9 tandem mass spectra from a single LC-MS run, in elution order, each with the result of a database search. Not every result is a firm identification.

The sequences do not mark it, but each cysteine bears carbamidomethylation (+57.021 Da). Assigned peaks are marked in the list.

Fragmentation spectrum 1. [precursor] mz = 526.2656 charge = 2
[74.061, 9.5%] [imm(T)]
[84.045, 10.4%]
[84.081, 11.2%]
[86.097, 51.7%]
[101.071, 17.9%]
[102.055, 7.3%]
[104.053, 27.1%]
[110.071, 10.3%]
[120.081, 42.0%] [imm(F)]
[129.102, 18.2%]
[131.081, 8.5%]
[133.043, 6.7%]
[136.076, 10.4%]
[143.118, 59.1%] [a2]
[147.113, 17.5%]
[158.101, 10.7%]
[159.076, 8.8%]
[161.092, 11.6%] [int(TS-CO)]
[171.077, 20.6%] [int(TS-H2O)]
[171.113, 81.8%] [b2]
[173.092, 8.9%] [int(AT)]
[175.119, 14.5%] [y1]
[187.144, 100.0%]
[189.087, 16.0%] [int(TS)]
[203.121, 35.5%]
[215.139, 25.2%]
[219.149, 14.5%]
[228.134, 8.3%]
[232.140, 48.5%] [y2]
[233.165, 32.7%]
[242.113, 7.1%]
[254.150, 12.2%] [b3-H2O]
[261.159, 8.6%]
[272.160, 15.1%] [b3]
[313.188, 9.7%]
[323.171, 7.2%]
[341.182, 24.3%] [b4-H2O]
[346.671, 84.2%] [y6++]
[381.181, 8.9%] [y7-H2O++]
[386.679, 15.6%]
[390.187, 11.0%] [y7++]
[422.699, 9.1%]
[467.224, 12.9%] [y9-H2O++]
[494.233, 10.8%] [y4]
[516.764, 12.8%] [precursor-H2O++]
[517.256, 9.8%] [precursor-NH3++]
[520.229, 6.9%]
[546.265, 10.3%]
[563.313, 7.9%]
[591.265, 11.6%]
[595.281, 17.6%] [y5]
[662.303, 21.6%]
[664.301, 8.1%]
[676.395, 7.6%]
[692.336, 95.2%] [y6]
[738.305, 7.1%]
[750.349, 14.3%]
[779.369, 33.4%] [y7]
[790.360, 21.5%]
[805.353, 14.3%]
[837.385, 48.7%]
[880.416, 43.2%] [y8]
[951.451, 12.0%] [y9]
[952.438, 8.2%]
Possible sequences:
1. VATSPTFDGR as its M+1 isotope (99%)

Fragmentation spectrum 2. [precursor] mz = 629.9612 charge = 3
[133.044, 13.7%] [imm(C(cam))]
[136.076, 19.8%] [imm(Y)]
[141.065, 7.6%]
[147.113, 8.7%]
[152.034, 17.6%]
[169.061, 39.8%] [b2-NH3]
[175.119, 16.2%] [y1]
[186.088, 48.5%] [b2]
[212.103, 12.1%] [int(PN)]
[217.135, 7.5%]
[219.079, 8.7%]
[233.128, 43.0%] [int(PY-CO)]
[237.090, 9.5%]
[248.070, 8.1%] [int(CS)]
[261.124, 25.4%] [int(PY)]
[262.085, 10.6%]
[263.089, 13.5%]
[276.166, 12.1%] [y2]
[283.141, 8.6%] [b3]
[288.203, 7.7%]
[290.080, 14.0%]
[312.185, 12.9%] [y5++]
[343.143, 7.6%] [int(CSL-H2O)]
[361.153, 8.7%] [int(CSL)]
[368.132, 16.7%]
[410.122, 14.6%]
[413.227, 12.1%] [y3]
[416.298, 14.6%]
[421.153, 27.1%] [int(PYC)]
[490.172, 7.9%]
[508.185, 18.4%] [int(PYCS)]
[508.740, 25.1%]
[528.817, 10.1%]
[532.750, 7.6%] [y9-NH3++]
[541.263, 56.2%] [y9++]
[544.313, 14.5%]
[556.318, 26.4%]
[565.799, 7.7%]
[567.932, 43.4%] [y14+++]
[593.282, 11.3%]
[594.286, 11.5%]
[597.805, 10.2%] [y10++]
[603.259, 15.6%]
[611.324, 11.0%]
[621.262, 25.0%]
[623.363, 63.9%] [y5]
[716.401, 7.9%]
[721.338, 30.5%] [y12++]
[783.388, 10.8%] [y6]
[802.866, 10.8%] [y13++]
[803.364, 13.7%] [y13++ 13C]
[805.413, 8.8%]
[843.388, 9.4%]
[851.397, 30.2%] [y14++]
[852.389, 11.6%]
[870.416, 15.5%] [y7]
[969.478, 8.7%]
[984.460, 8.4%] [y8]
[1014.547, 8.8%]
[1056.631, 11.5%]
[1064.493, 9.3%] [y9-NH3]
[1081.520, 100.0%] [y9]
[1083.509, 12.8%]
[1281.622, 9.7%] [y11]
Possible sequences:
1. GQPYCSLPNSCPLHTR as its M+1 isotope (99%)

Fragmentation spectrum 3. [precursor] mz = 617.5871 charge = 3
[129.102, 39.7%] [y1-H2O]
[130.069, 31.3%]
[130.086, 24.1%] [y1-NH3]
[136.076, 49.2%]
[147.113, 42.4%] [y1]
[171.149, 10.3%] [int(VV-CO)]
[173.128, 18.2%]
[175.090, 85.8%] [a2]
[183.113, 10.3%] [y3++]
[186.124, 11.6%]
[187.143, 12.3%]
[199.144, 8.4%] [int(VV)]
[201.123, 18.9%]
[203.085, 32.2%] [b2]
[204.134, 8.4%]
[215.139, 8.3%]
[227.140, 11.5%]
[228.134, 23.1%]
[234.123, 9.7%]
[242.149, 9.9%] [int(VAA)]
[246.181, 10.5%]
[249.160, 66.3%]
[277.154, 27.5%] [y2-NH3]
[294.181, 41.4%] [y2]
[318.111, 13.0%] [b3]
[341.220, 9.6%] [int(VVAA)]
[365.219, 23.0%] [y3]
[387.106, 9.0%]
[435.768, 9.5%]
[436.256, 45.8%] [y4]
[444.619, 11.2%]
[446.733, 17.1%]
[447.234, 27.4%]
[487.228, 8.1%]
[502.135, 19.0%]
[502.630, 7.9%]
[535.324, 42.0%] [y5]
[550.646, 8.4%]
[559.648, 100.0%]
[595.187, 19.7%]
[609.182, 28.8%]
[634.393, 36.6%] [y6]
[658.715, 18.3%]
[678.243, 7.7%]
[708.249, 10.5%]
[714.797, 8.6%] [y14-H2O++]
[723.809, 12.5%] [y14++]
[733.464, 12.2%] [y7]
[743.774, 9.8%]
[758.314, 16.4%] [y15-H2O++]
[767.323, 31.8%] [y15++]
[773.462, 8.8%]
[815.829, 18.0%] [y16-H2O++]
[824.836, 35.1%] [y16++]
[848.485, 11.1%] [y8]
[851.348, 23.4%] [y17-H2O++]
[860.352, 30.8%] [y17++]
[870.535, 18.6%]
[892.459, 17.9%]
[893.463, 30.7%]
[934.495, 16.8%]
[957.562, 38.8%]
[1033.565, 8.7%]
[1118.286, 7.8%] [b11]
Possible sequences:
1. MADSGGTDDDDVVVAAFK with a calcium ion in place of two protons (+37.947 Da); the site is not settled (90%)

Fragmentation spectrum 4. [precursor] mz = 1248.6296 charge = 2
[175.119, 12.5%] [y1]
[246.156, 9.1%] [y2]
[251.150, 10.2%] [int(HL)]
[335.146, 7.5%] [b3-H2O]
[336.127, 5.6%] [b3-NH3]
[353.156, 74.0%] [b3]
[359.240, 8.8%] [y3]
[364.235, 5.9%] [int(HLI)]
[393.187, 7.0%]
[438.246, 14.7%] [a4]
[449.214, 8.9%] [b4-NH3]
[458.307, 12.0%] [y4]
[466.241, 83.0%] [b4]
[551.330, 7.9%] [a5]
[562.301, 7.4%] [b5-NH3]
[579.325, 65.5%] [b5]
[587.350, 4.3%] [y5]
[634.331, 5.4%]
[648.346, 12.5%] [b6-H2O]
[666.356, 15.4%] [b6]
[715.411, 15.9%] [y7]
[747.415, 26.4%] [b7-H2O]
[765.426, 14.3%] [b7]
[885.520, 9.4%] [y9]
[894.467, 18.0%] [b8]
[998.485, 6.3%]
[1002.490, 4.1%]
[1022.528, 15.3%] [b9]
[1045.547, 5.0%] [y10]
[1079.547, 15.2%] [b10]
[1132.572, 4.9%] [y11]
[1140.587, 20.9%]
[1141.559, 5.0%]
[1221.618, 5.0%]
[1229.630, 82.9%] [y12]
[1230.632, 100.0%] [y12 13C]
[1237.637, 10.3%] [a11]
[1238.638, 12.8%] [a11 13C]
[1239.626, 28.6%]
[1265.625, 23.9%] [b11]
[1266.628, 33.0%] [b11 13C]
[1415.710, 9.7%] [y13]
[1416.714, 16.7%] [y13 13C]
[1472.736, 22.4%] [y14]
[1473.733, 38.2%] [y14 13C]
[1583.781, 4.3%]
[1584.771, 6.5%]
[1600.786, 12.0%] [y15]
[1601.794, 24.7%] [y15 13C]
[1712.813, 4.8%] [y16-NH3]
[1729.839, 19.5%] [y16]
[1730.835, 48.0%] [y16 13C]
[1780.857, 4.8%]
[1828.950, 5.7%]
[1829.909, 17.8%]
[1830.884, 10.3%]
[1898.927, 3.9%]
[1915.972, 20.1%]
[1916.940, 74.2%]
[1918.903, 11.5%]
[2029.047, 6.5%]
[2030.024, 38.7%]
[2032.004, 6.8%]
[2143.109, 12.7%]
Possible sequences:
1. TNHLISVEQGWPSCGIGAEVLAR as its M+2 isotope (99%)

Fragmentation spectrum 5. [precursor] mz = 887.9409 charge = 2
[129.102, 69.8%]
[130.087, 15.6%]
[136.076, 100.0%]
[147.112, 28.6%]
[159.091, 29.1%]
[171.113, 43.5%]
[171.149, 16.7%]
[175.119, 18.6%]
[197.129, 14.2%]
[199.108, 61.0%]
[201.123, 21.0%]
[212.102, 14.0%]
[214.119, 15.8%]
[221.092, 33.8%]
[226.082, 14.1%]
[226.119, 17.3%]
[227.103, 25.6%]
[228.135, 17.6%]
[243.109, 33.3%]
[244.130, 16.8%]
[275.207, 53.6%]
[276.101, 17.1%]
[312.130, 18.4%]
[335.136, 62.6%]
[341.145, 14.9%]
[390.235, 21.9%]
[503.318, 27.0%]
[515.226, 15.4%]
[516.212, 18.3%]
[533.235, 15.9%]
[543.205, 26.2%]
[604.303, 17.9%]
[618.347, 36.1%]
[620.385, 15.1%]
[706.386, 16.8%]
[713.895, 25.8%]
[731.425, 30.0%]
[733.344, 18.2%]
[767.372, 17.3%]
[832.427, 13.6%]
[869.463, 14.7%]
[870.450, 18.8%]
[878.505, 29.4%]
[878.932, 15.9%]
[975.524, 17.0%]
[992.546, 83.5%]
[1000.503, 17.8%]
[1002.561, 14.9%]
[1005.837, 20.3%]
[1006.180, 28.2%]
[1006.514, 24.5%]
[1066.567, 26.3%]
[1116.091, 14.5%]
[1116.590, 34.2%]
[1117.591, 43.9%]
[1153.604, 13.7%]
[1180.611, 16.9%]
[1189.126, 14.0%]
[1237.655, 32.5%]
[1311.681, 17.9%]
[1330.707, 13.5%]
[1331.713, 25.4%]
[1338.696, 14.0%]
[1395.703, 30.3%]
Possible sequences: unassigned

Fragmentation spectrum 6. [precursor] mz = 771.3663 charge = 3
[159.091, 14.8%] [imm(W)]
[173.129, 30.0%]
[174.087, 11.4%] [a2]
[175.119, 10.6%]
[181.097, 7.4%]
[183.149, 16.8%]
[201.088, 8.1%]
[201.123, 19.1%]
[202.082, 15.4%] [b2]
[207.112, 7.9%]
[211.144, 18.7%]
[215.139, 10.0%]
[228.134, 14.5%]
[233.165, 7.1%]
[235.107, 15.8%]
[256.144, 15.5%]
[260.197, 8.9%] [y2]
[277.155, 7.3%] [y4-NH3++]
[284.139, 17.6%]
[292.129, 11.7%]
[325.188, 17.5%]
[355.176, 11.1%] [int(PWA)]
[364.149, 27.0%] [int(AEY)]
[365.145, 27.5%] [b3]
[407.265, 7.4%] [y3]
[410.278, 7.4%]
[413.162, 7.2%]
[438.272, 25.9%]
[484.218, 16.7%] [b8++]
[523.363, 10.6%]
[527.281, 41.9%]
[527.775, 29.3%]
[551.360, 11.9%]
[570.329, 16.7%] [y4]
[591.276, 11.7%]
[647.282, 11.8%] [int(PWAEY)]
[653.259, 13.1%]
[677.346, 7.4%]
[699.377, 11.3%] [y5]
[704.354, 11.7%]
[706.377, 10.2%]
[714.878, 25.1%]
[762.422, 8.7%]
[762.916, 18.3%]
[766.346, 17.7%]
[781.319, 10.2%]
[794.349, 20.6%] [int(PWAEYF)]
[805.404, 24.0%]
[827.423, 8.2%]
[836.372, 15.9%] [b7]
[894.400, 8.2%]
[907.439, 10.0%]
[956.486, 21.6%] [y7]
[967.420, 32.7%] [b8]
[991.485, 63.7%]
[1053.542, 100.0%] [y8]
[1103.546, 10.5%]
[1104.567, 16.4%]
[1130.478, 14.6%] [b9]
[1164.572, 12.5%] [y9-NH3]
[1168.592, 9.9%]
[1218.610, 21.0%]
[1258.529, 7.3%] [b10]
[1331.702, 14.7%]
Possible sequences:
1. NSYLKDDMYQPWAEYFIK as its M+1 isotope (99%)

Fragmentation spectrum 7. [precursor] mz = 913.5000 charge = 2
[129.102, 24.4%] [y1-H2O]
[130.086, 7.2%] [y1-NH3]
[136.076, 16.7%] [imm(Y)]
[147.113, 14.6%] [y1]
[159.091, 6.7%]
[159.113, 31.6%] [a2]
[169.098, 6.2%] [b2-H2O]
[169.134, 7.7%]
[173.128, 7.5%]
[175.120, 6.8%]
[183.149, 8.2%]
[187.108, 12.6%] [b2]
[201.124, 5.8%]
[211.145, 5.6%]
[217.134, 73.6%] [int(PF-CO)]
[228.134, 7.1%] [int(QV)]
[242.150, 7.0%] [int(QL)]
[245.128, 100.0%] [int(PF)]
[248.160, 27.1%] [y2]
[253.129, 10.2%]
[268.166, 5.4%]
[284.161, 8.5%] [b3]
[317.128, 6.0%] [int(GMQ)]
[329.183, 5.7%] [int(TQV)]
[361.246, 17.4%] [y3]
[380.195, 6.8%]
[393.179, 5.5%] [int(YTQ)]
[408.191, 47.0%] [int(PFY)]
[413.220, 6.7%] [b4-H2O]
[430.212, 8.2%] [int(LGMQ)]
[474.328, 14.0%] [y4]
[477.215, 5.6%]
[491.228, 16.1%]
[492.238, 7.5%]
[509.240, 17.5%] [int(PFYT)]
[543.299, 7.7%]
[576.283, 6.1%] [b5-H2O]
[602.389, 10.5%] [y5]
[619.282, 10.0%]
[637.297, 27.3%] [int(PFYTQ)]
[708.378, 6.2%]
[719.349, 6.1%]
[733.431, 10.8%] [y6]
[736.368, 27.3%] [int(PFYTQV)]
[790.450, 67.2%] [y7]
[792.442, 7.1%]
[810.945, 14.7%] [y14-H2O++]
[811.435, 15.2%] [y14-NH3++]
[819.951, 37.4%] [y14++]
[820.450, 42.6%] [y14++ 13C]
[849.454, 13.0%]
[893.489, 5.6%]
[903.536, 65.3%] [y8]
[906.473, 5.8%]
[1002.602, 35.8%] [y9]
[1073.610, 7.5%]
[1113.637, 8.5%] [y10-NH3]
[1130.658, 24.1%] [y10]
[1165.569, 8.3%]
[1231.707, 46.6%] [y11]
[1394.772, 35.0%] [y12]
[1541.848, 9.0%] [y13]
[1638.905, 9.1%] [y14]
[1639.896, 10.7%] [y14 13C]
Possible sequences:
1. SVPFYTQVLGMQLLTK as its M+1 isotope (99%)

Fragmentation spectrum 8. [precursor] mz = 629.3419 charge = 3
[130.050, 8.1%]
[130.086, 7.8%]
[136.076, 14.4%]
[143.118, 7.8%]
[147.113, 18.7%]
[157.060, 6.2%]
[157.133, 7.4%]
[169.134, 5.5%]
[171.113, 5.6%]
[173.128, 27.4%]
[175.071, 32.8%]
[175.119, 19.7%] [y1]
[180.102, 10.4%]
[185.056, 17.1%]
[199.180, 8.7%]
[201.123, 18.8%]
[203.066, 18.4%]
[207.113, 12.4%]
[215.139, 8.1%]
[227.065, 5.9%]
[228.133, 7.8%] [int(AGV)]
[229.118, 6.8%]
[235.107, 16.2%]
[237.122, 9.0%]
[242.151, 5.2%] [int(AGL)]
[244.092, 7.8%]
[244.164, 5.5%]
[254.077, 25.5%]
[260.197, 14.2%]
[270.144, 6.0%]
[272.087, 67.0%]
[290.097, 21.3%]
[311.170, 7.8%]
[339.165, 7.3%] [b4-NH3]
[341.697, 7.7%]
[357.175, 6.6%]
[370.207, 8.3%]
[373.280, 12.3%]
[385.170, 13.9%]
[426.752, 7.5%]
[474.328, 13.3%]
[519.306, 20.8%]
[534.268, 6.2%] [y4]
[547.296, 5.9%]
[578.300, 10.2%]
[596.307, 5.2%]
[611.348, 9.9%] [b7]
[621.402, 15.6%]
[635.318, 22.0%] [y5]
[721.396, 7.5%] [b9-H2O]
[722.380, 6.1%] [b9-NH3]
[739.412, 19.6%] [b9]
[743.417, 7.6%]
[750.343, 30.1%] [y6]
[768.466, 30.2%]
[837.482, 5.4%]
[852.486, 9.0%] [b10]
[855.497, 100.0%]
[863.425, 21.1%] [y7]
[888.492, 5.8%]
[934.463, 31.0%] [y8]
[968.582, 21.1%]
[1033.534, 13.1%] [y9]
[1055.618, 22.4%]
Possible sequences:
1. QAGVLAAAGLVAIDTMIDR as its M+1 isotope (90%)

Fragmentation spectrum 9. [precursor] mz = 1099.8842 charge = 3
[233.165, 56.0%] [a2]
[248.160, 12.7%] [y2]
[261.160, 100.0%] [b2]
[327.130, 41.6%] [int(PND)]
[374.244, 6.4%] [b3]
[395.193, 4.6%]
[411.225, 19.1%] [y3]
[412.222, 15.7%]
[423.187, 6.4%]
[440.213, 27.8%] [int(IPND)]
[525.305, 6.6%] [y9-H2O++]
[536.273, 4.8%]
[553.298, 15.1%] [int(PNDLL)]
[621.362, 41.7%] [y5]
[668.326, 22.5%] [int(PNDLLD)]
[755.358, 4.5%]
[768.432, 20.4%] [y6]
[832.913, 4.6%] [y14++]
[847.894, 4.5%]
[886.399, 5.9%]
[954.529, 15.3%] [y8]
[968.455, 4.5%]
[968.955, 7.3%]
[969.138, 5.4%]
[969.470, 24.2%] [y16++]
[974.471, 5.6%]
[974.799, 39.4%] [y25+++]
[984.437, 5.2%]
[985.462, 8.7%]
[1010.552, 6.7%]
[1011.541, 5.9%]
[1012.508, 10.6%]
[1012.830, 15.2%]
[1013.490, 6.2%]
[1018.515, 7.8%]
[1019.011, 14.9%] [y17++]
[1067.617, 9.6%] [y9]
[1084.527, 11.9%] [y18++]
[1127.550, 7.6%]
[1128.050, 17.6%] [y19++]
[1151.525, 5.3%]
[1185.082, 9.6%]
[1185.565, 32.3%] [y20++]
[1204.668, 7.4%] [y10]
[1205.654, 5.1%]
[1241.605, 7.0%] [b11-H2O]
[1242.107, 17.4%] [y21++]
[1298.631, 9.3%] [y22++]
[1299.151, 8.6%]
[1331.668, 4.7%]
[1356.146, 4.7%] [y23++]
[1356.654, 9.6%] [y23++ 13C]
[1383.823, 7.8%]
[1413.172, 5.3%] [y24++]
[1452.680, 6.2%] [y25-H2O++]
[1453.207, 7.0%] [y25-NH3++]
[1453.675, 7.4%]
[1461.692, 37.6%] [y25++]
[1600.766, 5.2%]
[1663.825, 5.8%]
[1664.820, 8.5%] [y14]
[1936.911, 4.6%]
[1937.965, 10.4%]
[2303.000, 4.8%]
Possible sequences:
1. LFIPNDLLDSMVCLNCN[Deamidated]AHLSVFPIYTK as its M+2 isotope (50%)
2. LFIPNDLLDSMVCLN[Deamidated]CNAHLSVFPIYTK as its M+2 isotope (40%)

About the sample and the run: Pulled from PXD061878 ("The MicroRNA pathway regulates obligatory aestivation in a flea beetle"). This sample is of Psylliodes chrysocephalus origin. Recorded for this sample: material: whole body, adult females (pool of 4). The protease here was trypsin. Instrument: Q Exactive, HCD.